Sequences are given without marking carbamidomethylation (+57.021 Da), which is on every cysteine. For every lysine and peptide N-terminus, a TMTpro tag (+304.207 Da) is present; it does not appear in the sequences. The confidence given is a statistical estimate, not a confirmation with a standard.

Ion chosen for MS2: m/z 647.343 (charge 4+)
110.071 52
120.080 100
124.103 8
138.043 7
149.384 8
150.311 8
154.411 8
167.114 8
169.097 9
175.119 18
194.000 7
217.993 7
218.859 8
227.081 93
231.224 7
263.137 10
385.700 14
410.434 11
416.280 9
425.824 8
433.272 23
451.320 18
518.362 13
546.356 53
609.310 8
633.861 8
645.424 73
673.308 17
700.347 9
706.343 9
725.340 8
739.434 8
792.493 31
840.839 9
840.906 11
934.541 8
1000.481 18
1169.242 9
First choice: AGLVFNPATPLHYLDHVM(ox)DR, 0.90
Explained intensity: 59% | Bond coverage: 8 of 19 | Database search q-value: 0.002 | Precursor neutral mass: 2585.343 Da
Fragment matches: imm. H (110.071), imm. F (120.080), internal PA (169.097), y1 (175.119), b2 (433.272), a3 (518.362), b3 (546.356), y5-CH4SO (609.310), b4 (645.424), y5 (673.308), y11++ (706.343), b5 (792.493), y14++ (840.906), y8-CH4SO (1000.481)

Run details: Peptides were produced with trypsin as the protease. Analysis was carried out on Orbitrap Exploris 480. Multiply charged fragments may be listed at their singly charged m/z, since the data were charge-deconvoluted.